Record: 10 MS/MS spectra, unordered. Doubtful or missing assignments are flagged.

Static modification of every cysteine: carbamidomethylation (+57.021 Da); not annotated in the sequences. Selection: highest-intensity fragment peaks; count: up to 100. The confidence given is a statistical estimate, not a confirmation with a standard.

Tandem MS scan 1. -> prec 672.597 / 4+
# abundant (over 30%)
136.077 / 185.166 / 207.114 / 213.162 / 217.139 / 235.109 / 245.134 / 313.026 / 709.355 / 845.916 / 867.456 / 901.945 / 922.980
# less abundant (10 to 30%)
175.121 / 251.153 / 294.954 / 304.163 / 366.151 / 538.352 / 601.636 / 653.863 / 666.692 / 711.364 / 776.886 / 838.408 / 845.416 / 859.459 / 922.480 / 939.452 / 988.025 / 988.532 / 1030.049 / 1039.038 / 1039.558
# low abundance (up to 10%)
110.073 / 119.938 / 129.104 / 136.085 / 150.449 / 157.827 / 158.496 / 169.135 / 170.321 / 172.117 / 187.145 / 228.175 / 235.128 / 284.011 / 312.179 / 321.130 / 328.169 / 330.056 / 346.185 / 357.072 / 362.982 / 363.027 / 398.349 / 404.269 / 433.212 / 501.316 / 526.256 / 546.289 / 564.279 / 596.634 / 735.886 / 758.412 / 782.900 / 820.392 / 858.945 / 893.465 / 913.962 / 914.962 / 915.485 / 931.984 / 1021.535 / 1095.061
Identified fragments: immonium H 110.073 | immonium Y 136.077 | y1 175.121 | y2 304.163 | b6-18(2+) 328.169 | y3 433.212 | y4 546.289 | y14(3+) 601.636 | y5 709.355 | y12(2+) 776.886 | y6-18 820.392 | y6 838.408 | y13(2+) 845.416 | y13(2+) iso1 845.916 | y14(2+) 901.945 | y7 939.452
Top candidate: [+42.0106]-MGRGTKVILHLKEDQTEYLEER
Chance of being right: 90%
Matched intensity: 32%
Bond coverage: 10 of 21
Residues whose order the peaks leave open: M1-I8, L11-Q15

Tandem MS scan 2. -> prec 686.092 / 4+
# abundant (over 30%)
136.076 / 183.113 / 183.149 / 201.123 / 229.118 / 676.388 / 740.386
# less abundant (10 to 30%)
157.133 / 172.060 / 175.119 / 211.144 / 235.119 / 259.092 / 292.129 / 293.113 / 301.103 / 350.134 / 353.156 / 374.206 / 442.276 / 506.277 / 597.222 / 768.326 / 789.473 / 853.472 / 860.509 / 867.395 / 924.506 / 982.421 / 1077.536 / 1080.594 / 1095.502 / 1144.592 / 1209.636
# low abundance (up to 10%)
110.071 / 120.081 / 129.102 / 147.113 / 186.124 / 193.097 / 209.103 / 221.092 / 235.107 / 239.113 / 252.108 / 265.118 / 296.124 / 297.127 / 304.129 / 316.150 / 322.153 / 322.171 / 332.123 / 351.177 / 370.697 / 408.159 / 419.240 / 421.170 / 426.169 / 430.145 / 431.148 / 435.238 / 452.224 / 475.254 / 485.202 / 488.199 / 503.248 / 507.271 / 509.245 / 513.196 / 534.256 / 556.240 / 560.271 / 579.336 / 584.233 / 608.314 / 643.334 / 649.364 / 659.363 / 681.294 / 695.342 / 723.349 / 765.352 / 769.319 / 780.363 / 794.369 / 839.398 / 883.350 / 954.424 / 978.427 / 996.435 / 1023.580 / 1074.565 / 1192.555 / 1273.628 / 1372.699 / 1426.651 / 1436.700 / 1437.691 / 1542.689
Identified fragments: immonium H 110.071 | immonium Y 136.076 | y1 175.119 | a2 201.123 | b2 229.118 | internal GYA 292.129 | b3 316.150 | y2 322.153 | y5(2+) 322.171 | internal YEG-18 332.123 | internal YEG 350.134 | internal HNV 351.177 | internal THN 353.156 | y6(2+) 370.697 | internal PIY 374.206 | internal ALPH 419.240 | internal EGYA 421.170 | y3 435.238 | y4-64 442.276 | internal VTHN 452.224 | b5 488.199 | internal PIYE 503.248 | y4 506.277 | internal YEGY 513.196 | internal PIYEG 560.271 | y5-64 579.336 | y5 643.334 | y6-64 676.388 | y6 740.386 | y7-64 789.473 | y7 853.472 | y8-64 860.509 | y8 924.506 | b10-18 978.427 | b10 996.435 | y10-64 1080.594 | b11 1095.502 | y10 1144.592 | b12 1192.555 | y11-64 1209.636 | y11 1273.628 | y12-64 1372.699 | y12 1436.700 | y12 iso1 1437.691
Top candidate: LDSGDGVTHNVPIYEGYALPHAIM[+15.9949]R
Chance of being right: 99%
Matched intensity: 62%
Bond coverage: 17 of 24
Residues whose order the peaks leave open: L1-D2, G4-D5, G6-N10, G16-Y17

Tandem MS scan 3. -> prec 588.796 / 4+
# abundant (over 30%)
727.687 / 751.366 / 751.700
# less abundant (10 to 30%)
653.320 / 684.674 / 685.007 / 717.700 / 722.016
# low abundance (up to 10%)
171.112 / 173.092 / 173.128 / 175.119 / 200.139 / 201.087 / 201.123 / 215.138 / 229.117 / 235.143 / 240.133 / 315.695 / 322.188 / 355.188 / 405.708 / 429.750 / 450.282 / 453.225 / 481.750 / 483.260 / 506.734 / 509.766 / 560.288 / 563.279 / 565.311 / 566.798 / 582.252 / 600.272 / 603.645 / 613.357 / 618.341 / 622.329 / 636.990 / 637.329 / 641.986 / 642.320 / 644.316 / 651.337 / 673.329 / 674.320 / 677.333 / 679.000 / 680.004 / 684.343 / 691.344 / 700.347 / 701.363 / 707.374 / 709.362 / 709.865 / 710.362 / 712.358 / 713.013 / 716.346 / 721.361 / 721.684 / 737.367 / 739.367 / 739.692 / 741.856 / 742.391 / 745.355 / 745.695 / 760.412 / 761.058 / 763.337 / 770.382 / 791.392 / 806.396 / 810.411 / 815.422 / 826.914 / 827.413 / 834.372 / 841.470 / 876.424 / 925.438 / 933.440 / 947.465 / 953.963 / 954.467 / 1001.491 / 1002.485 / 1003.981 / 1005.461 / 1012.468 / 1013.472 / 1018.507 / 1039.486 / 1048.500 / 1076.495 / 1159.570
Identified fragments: b2 171.112 | internal AE-28 173.092 | y1 175.119 | internal AE 201.087 | internal VE-28 201.123 | internal VE 229.117 | y4(2+) 315.695 | y6(2+) 429.750 | y7(2+) 509.766 | y8(2+) 560.288 | y14(3+) 603.645 | y4-17 613.357 | y15(3+) 641.986 | y15(3+) iso1 642.320 | y10-18(2+) 644.316 | y10(2+) 653.320 | y16(3+) 684.674 | y16(3+) iso1 685.007 | y11(2+) 709.865 | y11(2+) iso1 710.362 | y17(3+) 727.687 | y18(3+) 751.366 | y18(3+) iso1 751.700 | b7 770.382 | y12(2+) 791.392 | y13(2+) 826.914 | y13(2+) iso1 827.413 | y6-17 841.470 | b8 933.440 | y15-17(2+) 953.963 | y15-17(2+) iso1 954.467 | y7-17 1001.491 | y7-17 iso1 1002.485 | y9-17 1159.570
Top candidate: VAEQDRAYLEGTCVEWLRR selected as M+1
Chance of being right: 90%
Matched intensity: 68%
Bond coverage: 14 of 18
Residues whose order the peaks leave open: E10-G11, V14-E15, W16-R18

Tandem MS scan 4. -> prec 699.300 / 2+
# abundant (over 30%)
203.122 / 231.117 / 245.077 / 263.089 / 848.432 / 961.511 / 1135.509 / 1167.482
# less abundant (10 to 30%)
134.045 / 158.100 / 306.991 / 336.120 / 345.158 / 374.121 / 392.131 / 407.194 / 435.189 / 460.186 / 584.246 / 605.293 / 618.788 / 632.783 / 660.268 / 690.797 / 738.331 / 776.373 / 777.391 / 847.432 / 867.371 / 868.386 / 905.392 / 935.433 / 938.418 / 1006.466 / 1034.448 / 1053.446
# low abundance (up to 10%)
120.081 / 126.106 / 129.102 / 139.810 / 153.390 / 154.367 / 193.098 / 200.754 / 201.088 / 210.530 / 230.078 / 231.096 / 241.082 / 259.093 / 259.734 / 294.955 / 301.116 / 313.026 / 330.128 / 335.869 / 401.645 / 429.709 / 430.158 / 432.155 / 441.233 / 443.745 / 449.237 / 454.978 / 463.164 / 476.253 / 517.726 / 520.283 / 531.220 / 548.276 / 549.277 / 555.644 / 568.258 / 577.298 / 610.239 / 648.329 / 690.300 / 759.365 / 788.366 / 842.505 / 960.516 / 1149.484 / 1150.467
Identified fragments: immonium F 120.081 | y1 134.045 | internal AE 201.088 | a2 203.122 | internal ND 230.078 | internal EE-28 231.096 | b2 231.117 | internal EE-18 241.082 | y2-18 245.077 | internal EE 259.093 | y2 263.089 | internal NDA 301.116 | internal AEE 330.128 | b3 345.158 | y3-18 374.121 | y3 392.131 | internal NDAE 430.158 | b4 460.186 | y4 463.164 | internal AEKF 476.253 | b5 531.220 | b10(2+) 568.258 | y10(2+) 584.246 | y5 610.239 | b11(2+) 632.783 | b6 660.268 | precursor-18(2+) 690.300 | precursor-17(2+) 690.797 | y6 738.331 | b7 788.366 | y7 867.371 | b8 935.433 | y8 938.418 | b9 1006.466 | y9 1053.446 | b10 1135.509 | y10-18 1149.484 | y10-17 1150.467 | y10 1167.482
Top candidate: MVNDAEKFAEED
Chance of being right: 99%
Matched intensity: 63%
Bond coverage: 10 of 11
Residues whose order the peaks leave open: M1-V2

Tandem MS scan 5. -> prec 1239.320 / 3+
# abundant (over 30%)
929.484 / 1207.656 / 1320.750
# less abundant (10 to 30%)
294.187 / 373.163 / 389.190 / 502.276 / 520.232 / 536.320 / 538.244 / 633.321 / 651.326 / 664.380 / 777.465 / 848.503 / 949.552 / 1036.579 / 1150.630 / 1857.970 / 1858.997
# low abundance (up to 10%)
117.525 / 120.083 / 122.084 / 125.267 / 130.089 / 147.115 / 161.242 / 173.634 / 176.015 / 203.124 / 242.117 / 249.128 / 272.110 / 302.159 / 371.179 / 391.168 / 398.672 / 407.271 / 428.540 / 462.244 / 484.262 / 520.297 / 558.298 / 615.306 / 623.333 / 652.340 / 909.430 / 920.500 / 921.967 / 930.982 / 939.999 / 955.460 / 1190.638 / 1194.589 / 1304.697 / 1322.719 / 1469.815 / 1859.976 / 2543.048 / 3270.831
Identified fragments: immonium F 120.083 | y1-17 130.089 | y1 147.115 | y2 294.187 | internal MAST 391.168 | y3 407.271 | y4 536.320 | y5 664.380 | y6 777.465 | y7 848.503 | y17(2+) 929.484 | y8 949.552 | y9 1036.579 | y10 1150.630 | y11 1207.656 | y12 1320.750 | y17 1857.970
Top candidate: PNNVKVAVCDIPPRGLKMASTFIGNSTAIQELFK
Chance of being right: 60%

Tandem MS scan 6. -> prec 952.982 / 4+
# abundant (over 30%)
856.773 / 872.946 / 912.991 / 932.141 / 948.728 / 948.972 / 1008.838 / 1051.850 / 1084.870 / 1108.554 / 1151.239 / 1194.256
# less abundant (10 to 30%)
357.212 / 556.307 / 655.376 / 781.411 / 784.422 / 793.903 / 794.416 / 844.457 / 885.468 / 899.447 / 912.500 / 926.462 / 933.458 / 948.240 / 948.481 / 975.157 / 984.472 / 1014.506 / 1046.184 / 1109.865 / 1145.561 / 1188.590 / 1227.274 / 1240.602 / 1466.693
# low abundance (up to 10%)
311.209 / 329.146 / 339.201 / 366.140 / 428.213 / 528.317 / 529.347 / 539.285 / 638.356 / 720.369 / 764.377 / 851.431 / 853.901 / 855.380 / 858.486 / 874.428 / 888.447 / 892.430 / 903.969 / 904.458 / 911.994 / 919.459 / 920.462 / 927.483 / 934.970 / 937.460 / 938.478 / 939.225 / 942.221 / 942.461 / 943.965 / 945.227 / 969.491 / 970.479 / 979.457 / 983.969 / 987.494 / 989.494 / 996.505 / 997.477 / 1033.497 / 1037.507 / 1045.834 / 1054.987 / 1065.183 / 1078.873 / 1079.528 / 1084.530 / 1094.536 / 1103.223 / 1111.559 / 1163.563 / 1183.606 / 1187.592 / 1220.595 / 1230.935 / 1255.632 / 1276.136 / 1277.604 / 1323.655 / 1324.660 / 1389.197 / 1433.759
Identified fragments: internal EQA 329.146 | b3-18 339.201 | b3 357.212 | internal VEQA 428.213 | a5 528.317 | y5 529.347 | b5-17 539.285 | b5 556.307 | b6-17 638.356 | b6 655.376 | y19(3+) 781.411 | b7 784.422 | y13(2+) 793.903 | y7 844.457 | y21(3+) 856.773 | b8 885.468 | y23(3+) 932.141 | precursor-18(4+) 948.240 | precursor-17(4+) 948.481 | precursor-17(4+) iso1 948.728 | precursor-17(4+) iso2 948.972 | y24(3+) 975.157 | b17-18(2+) 987.494 | b17(2+) 996.505 | b9-17 997.477 | y25(3+) 1008.838 | b9 1014.506 | y26(3+) 1051.850 | y27(3+) 1084.870 | b10-17 1094.536 | y28(3+) 1108.554 | b10 1111.559 | y29(3+) 1151.239 | y30(3+) 1194.256 | y31(3+) 1227.274 | b11 1240.602 | y21-17(2+) 1276.136 | y23-17(2+) 1389.197 | b13 1466.693
Top candidate: KVEQAVETEPEPELRQQTEWQSGQRWELALGR selected as M+1
Chance of being right: 65%
Competing matches: KVEQAVETEPEPELRQ[+0.9840]QTEWQSGQRWELALGR - 10%; KVEQAVETEPEPELRQQ[+0.9840]TEWQSGQRWELALGR - 10%

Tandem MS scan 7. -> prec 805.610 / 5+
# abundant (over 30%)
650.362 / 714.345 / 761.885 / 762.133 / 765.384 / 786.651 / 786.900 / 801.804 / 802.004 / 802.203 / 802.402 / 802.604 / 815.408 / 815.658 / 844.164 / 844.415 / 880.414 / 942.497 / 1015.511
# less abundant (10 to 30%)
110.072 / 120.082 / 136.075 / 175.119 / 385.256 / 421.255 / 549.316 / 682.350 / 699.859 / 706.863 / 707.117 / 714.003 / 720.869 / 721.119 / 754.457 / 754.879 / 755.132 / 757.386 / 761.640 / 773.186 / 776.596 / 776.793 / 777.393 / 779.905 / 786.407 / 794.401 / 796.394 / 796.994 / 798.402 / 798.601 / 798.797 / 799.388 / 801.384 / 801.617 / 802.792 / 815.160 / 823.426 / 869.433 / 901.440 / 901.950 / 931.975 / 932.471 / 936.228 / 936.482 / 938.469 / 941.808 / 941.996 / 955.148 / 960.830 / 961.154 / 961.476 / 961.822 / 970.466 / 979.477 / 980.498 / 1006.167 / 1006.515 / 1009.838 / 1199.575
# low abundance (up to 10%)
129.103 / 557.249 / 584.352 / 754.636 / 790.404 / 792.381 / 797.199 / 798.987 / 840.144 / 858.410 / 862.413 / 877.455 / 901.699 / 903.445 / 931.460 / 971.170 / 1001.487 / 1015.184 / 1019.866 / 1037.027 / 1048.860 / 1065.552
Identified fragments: immonium H 110.072 | immonium F 120.082 | immonium Y 136.075 | y1 175.119 | y3 421.255 | y4 549.316 | y5 650.362 | y6 765.384 | precursor-18(5+) 802.004 | precursor-17(5+) 802.203 | precursor-17(5+) iso1 802.402 | precursor-17(5+) iso2 802.604 | b7 815.408 | y14(2+) 823.426 | y7-18 862.413 | y7 880.414 | b25(3+) 942.497 | y8-18 961.476 | y8 979.477 | b28(3+) 1048.860 | y10 1199.575
Top candidate: [+42.0106]-GSHSLKYFHTSVSRPGRGEPRFISVGYVDDTQFVR
Chance of being right: 90%
Matched intensity: 37%
Bond coverage: 10 of 34
Residues whose order the peaks leave open: G1-Y7, F8-R21, F22-V25, G26-Y27, F33-V34

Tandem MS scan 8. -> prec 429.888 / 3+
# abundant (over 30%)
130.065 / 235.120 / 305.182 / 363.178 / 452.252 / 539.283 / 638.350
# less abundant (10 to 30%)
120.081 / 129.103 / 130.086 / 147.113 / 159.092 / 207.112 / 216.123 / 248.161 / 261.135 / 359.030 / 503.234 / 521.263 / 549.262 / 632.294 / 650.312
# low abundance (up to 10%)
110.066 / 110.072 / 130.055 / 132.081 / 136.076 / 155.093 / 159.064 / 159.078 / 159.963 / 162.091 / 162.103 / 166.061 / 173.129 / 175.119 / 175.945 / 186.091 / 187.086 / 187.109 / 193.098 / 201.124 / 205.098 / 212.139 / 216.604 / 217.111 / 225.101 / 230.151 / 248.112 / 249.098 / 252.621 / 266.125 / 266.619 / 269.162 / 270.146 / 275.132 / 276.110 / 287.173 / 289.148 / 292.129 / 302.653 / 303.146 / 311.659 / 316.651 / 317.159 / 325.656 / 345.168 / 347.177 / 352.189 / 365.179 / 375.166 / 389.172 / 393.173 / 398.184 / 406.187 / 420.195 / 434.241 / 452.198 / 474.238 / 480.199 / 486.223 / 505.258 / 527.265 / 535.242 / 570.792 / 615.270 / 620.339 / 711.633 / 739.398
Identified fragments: immonium H 110.072 | immonium F 120.081 | y1-18 129.103 | y1-17 130.086 | y1 147.113 | internal GT 159.078 | immonium W 159.092 | internal TV-28 173.129 | internal VS 187.109 | internal TV 201.124 | internal FG 205.098 | b2-18 217.111 | y2-18 230.151 | b2 235.120 | y2 248.161 | b4-18(2+) 266.125 | b4-17(2+) 266.619 | y5(2+) 270.146 | b4(2+) 275.132 | y3-18 287.173 | internal SFG 292.129 | y3 305.182 | b5-18(2+) 316.651 | b5(2+) 325.656 | b3-18 345.168 | b3 363.178 | y4-18 434.241 | y4 452.252 | internal WTVS 474.238 | a4 521.263 | y5 539.283 | b4 549.262 | y6-18 620.339 | b5-18 632.294 | y6 638.350 | b5 650.312 | y7 739.398
Top candidate: PHQWTVSFGTK
Chance of being right: 99%
Matched intensity: 65%
Bond coverage: 9 of 10
Residues whose order the peaks leave open: P1-H2

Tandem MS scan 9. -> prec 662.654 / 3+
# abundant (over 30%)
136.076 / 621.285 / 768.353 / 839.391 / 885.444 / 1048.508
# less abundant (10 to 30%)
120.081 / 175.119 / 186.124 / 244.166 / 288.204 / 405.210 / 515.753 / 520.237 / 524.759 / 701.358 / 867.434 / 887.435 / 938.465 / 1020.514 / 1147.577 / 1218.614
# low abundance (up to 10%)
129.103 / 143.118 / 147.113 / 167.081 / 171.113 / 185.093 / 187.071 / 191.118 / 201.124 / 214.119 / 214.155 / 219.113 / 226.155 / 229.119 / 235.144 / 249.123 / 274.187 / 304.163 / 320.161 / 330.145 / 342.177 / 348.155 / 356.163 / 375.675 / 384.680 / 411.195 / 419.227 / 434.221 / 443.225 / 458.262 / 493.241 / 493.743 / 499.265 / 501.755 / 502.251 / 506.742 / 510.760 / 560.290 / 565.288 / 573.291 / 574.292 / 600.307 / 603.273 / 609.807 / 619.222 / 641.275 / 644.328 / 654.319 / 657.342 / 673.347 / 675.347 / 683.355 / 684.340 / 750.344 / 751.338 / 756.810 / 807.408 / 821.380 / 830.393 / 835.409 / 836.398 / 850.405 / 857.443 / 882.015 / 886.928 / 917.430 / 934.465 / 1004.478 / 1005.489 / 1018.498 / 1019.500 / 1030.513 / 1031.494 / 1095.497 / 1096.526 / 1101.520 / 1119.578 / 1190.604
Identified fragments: immonium F 120.081 | immonium Y 136.076 | internal VA-28 143.118 | internal PS-18 167.081 | internal VA 171.113 | y1 175.119 | internal PS 185.093 | internal AF-28 191.118 | internal AF 219.113 | internal FT 249.123 | y2 304.163 | internal AFT 320.161 | internal PSY-18 330.145 | internal PSY 348.155 | y6-18(2+) 375.675 | y6(2+) 384.680 | y3 405.210 | y7-18(2+) 411.195 | internal VAFT 419.227 | y4 520.237 | y5-18 603.273 | y5 621.285 | y6-18 750.344 | y6 768.353 | y7-18 821.380 | y7 839.391 | y8 938.465 | y9 1101.520
Top candidate: [+43.0058]-QGNRTTPSYVAFTDTER
Chance of being right: 90%
Matched intensity: 49%
Bond coverage: 9 of 16
Residues whose order the peaks leave open: Q1-S8

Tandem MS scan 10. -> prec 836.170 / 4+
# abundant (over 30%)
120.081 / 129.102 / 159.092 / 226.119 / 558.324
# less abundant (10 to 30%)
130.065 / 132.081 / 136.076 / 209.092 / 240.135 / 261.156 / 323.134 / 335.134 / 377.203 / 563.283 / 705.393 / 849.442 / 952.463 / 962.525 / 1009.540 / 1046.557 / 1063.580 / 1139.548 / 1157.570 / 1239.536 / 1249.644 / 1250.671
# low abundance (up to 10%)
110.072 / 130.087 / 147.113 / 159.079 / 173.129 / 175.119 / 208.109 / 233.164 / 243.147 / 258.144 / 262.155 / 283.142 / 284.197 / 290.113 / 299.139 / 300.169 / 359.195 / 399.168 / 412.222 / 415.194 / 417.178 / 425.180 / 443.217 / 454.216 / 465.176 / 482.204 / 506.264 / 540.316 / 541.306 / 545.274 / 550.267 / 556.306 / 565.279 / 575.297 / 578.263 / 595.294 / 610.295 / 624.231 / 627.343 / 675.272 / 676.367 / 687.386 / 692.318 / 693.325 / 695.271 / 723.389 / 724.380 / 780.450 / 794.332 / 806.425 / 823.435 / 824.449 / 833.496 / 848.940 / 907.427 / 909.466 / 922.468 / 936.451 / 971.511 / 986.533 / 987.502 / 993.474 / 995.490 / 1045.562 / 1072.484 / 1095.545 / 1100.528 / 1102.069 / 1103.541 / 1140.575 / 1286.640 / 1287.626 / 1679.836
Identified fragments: immonium H 110.072 | immonium F 120.081 | y1-18 129.102 | y1-17 130.087 | immonium Y 136.076 | y1 147.113 | immonium W 159.092 | y2-18 243.147 | y2 261.156 | internal NKG 300.169 | internal GNY 335.134 | internal TEK 359.195 | internal WTE-18 399.168 | internal PSLN 412.222 | internal DNKG 415.194 | internal WTE 417.178 | internal NYF 425.180 | internal GNYF 482.204 | internal TEKF 506.264 | y5-18 540.316 | y5-17 541.306 | internal WTEK 545.274 | y5 558.324 | y6-18 687.386 | y6 705.393 | y7 833.496 | y15(2+) 922.468 | y8 962.525 | y16(2+) 986.533 | y9-18 1045.562 | y9-17 1046.557 | y9 1063.580 | y10 1249.644
Top candidate: DVQHFKVMRDNKGNYFLWTEKFPSLNK
Chance of being right: 90%
Matched intensity: 48%
Bond coverage: 10 of 26
Residues whose order the peaks leave open: D1-N11, G13-L17, P23-L25

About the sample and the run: Organism(s): Homo sapiens. The experiment used HCD for fragmentation.